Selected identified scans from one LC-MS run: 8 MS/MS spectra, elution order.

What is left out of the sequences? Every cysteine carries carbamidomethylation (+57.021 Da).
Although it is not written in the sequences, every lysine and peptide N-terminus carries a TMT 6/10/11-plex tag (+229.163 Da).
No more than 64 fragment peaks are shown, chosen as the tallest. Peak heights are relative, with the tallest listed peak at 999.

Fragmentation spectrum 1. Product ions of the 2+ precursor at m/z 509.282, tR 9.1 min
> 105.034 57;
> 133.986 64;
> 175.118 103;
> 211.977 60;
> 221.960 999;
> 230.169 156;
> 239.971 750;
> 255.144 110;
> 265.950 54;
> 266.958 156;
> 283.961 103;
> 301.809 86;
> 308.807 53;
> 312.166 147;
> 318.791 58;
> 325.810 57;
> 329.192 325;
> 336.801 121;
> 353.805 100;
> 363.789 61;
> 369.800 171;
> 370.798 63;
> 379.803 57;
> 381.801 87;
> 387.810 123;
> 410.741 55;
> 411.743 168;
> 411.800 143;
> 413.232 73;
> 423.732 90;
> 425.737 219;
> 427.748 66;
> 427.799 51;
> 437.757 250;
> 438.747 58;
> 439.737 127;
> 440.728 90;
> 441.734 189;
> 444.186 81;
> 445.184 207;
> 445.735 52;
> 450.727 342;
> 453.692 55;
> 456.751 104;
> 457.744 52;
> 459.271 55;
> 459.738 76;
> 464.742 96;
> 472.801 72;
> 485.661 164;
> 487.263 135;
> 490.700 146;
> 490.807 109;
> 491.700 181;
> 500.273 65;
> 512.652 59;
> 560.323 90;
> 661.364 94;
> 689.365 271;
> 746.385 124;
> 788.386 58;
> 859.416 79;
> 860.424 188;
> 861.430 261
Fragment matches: 175.118 = y1 +R | 329.192 = y3 +GP | 459.271 = b2 +TQ | 560.323 = b3 +T | 689.365 = b4 +E | 746.385 = b5 +G | 255.144 = y2-NH3 | 312.166 = y3-NH3 | 500.273 = prec-H2O 2+ | 230.169 = intact tag
Match: TQTEGPR
Posterior probability: 90%
PTMs: only the fixed ones | Matched intensity: 16% | Organism: Mus musculus | Precursor neutral mass: 1016.549 Da

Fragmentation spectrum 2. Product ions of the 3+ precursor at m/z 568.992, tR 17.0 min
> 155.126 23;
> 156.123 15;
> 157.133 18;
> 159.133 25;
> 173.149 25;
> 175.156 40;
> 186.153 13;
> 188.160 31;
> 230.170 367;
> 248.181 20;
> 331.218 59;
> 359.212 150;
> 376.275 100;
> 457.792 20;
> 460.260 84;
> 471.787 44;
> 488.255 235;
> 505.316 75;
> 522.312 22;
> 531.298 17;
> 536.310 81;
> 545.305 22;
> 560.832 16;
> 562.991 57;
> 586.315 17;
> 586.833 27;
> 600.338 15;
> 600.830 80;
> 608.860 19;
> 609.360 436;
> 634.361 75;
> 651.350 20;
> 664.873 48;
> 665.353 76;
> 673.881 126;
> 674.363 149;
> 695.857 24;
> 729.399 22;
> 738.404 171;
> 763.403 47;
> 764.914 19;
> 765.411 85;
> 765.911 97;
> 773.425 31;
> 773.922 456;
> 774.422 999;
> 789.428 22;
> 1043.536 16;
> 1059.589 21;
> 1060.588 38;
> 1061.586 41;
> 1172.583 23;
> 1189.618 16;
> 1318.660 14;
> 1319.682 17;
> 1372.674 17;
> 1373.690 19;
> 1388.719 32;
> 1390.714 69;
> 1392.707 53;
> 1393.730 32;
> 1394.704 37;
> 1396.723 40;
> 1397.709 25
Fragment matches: 376.275 = y1 +K | 505.316 = y2 +E | 634.361 = y3 +E | 763.403 = y4 +E | 560.832 = y5 2+ +K | 609.360 = y6 2+ +P | 673.881 = y7 2+ +E | 359.212 = b1 +E | 488.255 = b2 +E | 471.787 = b4 2+ +PK | 536.310 = b5 2+ +E | 600.830 = b6 2+ +E | 665.353 = b7 2+ +E | 664.873 = y7-H2O 2+ | 331.218 = a1 | 460.260 = a2 | 562.991 = prec-H2O 3+ | 230.170 = intact tag
Match: EEPKEEEK
Posterior probability: 99%
PTMs: only the fixed ones | Matched intensity: 42% | Organism: Mus musculus | Precursor neutral mass: 1703.954 Da

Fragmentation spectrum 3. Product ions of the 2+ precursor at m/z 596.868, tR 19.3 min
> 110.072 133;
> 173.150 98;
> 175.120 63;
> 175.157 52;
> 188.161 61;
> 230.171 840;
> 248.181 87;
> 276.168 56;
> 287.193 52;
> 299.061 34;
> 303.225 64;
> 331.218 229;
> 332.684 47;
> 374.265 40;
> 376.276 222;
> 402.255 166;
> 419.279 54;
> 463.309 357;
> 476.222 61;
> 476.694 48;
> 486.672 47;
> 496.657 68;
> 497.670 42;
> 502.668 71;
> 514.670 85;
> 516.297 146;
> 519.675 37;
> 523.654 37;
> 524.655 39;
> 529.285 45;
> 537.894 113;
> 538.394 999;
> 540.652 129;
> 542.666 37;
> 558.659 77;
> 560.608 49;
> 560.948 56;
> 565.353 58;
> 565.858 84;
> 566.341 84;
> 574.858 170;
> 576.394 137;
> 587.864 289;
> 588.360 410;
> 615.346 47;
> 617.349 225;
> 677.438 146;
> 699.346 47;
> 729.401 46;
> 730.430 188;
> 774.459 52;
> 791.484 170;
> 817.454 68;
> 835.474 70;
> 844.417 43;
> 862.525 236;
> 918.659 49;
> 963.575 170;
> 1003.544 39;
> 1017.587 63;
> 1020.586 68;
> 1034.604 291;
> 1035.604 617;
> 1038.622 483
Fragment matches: 376.276 = y1 +K | 463.309 = y2 +S | 576.394 = y3 +I | 677.438 = y4 +T | 791.484 = y5 +N | 862.525 = y6 +A | 331.218 = b1 +T | 402.255 = b2 +A | 516.297 = b3 +N | 617.349 = b4 +T | 730.430 = b5 +I | 817.454 = b6 +S | 774.459 = y5-NH3 | 303.225 = a1 | 374.265 = a2 | 587.864 = prec-H2O 2+ | 588.360 = prec-NH3 2+ | 230.171 = intact tag
Match: TANTISK
Posterior probability: 99%
PTMs: only the fixed ones | Matched intensity: 43% | Organism: Mus musculus | Precursor neutral mass: 1191.721 Da

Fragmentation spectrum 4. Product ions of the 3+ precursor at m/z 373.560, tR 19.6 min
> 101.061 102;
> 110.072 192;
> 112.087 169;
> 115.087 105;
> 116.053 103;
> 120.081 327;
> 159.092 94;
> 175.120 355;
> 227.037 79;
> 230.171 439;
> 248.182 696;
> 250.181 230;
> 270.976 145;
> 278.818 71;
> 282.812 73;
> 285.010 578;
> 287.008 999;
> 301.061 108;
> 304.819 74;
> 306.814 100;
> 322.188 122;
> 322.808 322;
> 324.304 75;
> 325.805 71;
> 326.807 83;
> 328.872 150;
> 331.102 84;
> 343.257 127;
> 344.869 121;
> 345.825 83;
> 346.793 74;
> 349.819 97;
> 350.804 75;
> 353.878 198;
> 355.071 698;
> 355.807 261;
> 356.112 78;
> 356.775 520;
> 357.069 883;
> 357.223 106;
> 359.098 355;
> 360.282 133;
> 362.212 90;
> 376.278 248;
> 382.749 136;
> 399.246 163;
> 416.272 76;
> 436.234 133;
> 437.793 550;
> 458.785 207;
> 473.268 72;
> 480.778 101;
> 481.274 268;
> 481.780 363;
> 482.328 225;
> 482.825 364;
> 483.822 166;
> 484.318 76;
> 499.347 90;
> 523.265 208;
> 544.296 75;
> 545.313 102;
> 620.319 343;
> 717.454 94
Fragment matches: 175.120 = y1 +R | 322.188 = y2 +F | 436.234 = y3 +N | 523.265 = y4 +S | 620.319 = y5 +P | 343.257 = b1 +L | 250.181 = b2 2+ +R | 399.246 = b5 2+ +PSN | 482.328 = b2-NH3 | 112.087 = imm(R-NH3) | 120.081 = imm(F) | 230.171 = intact tag
Match: LRPSNFR
Posterior probability: 99%
PTMs: only the fixed ones | Matched intensity: 20% | Organism: Mus musculus | Precursor neutral mass: 1117.658 Da

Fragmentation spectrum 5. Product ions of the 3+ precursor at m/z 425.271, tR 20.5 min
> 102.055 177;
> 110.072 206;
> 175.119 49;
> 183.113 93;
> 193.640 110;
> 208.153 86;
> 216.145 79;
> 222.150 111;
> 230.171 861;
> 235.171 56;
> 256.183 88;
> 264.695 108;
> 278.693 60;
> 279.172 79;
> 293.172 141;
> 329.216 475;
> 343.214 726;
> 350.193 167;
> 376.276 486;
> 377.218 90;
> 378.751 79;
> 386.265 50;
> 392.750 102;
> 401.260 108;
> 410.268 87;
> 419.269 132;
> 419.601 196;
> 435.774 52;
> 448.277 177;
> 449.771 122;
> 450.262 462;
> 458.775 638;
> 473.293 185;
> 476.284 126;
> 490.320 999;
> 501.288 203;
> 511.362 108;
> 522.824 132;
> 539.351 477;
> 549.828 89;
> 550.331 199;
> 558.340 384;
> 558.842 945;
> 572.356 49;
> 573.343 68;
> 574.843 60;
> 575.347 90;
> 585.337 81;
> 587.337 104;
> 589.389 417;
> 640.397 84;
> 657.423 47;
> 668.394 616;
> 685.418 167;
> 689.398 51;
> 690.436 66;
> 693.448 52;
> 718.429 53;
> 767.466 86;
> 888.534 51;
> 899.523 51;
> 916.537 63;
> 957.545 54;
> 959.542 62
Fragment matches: 376.276 = y1 +K | 490.320 = y2 +N | 589.389 = y3 +V | 718.429 = y4 +E | 888.534 = y6 +GL | 193.640 = b1 2+ +R | 222.150 = b2 2+ +G | 278.693 = b3 2+ +L | 685.418 = b4 +E | 343.214 = b4 2+ | 392.750 = b5 2+ +V | 449.771 = b6 2+ +N | 473.293 = y2-NH3 | 572.356 = y3-NH3 | 539.351 = b3-NH3 | 668.394 = b4-NH3 | 767.466 = b5-NH3 | 657.423 = a4 | 419.269 = prec-H2O 3+ | 419.601 = prec-NH3 3+ | 102.055 = imm(E) | 230.171 = intact tag
Match: RGLEVNK
Posterior probability: 99%
PTMs: only the fixed ones | Matched intensity: 49% | Organism: Mus musculus | Precursor neutral mass: 1272.791 Da

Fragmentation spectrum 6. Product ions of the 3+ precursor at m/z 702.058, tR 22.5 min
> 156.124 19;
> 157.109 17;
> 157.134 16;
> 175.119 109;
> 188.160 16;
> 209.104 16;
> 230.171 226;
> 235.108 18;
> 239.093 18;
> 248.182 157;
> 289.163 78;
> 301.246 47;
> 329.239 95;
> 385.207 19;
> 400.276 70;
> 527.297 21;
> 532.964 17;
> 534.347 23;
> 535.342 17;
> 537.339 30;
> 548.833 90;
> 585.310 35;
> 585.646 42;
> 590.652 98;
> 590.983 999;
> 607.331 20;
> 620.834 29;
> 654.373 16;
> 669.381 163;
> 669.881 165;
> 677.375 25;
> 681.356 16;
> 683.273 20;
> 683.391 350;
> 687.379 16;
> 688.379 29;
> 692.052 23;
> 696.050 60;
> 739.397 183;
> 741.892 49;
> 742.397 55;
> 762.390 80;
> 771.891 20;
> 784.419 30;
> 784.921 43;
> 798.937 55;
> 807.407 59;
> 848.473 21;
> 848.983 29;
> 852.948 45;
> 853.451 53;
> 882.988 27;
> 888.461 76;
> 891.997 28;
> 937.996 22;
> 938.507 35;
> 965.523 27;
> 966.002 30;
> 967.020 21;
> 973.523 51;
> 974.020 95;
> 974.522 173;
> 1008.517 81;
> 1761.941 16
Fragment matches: 175.119 = y1 +R | 1008.517 = y10 | 683.391 = y11 2+ +K | 784.419 = y13 2+ +SD | 852.948 = y14 2+ +H | 888.461 = y15 2+ +A | 329.239 = b1 +V | 400.276 = b2 +A | 537.339 = b3 +H | 739.397 = b5 +SD | 548.833 = b6 2+ +K | 669.381 = b9 2+ +PGS | 798.937 = b12 2+ +TSA | 848.473 = b13 2+ +V | 891.997 = b14 2+ +S | 965.523 = b15 2+ +F | 157.109 = y1-H2O | 882.988 = b14-H2O 2+ | 301.246 = a1 | 696.050 = prec-H2O 3+ | 230.171 = intact tag | 669.881 = b9 2+ isotope | 784.921 = y13 2+ isotope | 853.451 = y14 2+ isotope
Match: VAHSDKPGSTSAVSFR
Posterior probability: 99%
PTMs: only the fixed ones | Matched intensity: 45% | Organism: Mus musculus | Precursor neutral mass: 2103.152 Da

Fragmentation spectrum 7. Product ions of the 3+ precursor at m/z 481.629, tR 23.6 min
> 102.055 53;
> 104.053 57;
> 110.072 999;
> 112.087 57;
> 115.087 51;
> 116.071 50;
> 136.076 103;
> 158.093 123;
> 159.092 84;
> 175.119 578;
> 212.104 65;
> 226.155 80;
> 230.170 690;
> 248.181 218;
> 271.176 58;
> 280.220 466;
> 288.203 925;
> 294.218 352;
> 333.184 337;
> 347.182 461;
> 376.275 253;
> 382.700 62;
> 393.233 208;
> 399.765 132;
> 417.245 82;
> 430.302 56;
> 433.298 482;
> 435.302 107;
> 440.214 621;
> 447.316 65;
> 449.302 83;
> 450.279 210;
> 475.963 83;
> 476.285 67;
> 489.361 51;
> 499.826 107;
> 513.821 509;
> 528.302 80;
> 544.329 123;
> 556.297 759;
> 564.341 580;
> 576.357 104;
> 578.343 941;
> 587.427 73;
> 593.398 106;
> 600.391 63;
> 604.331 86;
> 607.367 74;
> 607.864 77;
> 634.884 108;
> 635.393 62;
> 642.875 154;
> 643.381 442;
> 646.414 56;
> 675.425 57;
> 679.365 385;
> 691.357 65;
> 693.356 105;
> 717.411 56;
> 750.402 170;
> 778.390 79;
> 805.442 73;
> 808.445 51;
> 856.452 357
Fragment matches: 175.119 = y1 +R | 288.203 = y2 +I | 417.245 = y3 +E | 856.452 = y7 | 587.427 = b1 +K | 294.218 = b1 2+ | 399.765 = b3 2+ +PN | 449.302 = b4 2+ +V | 513.821 = b5 2+ +E | 578.343 = b6 2+ +E | 634.884 = b7 2+ +I | 158.093 = y1-NH3 | 271.176 = y2-NH3 | 440.214 = internal-PNVE | 102.055 = imm(E) | 112.087 = imm(R-NH3) | 230.170 = intact tag
Match: KPNVEEIR
Posterior probability: 99%
PTMs: only the fixed ones | Matched intensity: 40% | Organism: Mus musculus | Precursor neutral mass: 1441.865 Da
Further peaks fit a co-eluting peptide: YYHADMGK/3 at m/z 481.59, with 376.275 = y1 | 433.298 = y2 | 556.297 = b2 | 564.341 = y3 | 679.365 = y4 | 693.356 = b3 | 750.402 = y5

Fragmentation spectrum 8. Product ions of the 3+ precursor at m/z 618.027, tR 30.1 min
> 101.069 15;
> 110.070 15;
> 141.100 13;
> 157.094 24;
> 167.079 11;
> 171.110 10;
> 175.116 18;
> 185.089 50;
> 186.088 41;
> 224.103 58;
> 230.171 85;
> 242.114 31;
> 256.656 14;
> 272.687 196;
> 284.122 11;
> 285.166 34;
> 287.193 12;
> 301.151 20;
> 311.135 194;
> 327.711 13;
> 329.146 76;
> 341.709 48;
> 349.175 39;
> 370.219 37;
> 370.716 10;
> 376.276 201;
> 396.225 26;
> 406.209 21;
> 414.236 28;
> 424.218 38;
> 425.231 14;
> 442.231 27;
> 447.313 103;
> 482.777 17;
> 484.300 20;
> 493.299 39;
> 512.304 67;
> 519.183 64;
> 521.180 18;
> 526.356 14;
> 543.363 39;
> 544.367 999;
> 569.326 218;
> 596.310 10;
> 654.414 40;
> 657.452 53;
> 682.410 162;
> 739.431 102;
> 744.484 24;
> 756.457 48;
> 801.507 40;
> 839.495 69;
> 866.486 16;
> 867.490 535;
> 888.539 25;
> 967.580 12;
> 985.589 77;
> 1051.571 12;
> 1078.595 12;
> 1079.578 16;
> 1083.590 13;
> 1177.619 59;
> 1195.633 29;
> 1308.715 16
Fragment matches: 376.276 = y1 +K | 447.313 = y2 +A | 544.367 = y3 +P | 272.687 = y3 2+ | 657.452 = y4 +L | 744.484 = y5 +S | 801.507 = y6 +G | 888.539 = y7 +S | 985.589 = y8 +P | 493.299 = y8 2+ | 287.193 = b1 +G | 512.304 = b3 +PQ | 569.326 = b4 +G | 682.410 = b5 +L | 739.431 = b6 +G | 867.490 = b7 +Q | 1051.571 = b9 +PS | 1195.633 = b11 +GS | 1308.715 = b12 +L | 526.356 = y3-H2O | 967.580 = y8-H2O | 1177.619 = b11-H2O | 654.414 = a5 | 839.495 = a7 | 186.088 = internal-QG | 224.103 = internal-PSG-H2O | 242.114 = internal-PSG | 329.146 = internal-PSGS | 396.225 = internal-PQGL | 442.231 = internal-PSGSL | 230.171 = intact tag
Match: GPQGLGQPSGSLPAK
Posterior probability: 99%
PTMs: only the fixed ones | Matched intensity: 78% | Organism: Mus musculus | Precursor neutral mass: 1851.059 Da

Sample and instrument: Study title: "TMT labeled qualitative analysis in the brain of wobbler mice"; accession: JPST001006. Species sampled: Mus musculus. Experimental condition: material: brain; tmt mix: wobbler and wild type; fraction: 12. Proteins were digested with trypsin. The measurements were made on Q Exactive.